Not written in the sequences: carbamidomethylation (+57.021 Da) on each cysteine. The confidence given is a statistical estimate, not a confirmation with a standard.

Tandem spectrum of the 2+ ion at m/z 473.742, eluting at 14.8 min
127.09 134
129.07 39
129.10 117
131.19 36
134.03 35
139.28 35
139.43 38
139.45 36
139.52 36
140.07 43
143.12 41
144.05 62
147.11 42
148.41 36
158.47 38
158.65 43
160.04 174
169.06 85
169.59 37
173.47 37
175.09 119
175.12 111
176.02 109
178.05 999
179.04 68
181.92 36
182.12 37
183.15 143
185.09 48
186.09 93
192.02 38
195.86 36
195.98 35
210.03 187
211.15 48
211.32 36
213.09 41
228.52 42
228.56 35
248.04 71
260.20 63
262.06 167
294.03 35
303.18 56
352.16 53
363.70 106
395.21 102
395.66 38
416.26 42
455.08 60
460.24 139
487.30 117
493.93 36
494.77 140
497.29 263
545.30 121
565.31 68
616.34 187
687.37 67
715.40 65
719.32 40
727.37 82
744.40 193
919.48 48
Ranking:
  AMQEALQR | very strong, 99%
Modified residues: none
Formula: C38H67N13O13S
Intensity explained: 18%
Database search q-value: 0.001
Protein: 3-oxoacyl-(Acyl-carrier-protein) synthase, KASII (fabB, Q1Q0M9)
Position in protein: 280-287
Protein's organism: Kuenenia stuttgartiensis
Order taken from the database: A1-M2
Annotated peaks:
  175.09 a2+
  175.12 y1+
  303.18 y2+
  363.70 y6-H2O++
  416.26 y3+
  487.30 y4+
  616.34 y5+
  727.37 y6-NH3+
  744.40 y6+

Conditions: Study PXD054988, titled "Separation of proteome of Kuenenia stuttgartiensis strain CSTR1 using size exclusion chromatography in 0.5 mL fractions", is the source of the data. Species of origin: Candidatus Kuenenia stuttgartensis. The sample: run type: fraction series; strain: CSTR1; material: cell extract; extract: size exclusion fraction F18 (0.5 mL); fraction: F18. Protease for the digest: trypsin. The spectra come from Orbitrap Fusion, and fragmentation was by HCD.